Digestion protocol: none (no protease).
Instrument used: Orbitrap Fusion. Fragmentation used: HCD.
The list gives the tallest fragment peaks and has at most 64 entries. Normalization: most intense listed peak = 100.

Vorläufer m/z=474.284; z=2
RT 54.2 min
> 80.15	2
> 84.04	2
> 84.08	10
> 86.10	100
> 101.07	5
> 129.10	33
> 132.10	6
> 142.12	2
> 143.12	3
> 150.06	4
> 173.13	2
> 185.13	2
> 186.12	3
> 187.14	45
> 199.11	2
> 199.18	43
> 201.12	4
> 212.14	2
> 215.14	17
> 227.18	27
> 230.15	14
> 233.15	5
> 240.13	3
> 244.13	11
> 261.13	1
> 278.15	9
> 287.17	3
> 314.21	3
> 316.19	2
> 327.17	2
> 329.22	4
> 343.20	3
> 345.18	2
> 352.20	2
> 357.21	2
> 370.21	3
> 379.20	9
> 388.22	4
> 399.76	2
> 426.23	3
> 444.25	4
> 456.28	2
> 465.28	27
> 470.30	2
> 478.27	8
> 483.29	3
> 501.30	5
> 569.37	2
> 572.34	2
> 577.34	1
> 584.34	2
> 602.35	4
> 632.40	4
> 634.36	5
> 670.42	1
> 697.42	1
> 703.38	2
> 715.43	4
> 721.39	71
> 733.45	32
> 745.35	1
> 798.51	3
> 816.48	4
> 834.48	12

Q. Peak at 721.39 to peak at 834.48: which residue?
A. The interval measures 113.09 and matches leucine or isoleucine (L/I), residue mass 113.08.

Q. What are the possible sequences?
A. ILSGVVTKM (very high)

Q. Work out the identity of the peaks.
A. imm(L/I) 86.10, y7 721.39, a2 199.18, b2 227.18, p-H2O^2+ 465.28, int(TK) 230.15, y8 834.48, int(SGV) 244.13, imm(K-NH3) 84.08, y3 379.20, y2 278.15, y4 478.27, y6 634.36, y1 150.06, int(LS) 201.12, int(VTK) 329.22, int(SGVV) 343.20, b8 798.51, b3 314.21, int(TK-H2O) 212.14, int(LSGV) 357.21, b5 470.30, b8^2+ 399.76, int(LS-CO) 173.13, y7-H2O^2+ 352.20, y7-H2O 703.38, b6 569.37, b7 670.42, y5 577.34, y2-NH3 261.13
Likely also present: TLTGKTITL [z=2] - y1 132.10, b2 215.14, y2 233.15, b3 316.19, b5 501.30, b6 602.35, y6 632.40, b7 715.43, y7 733.45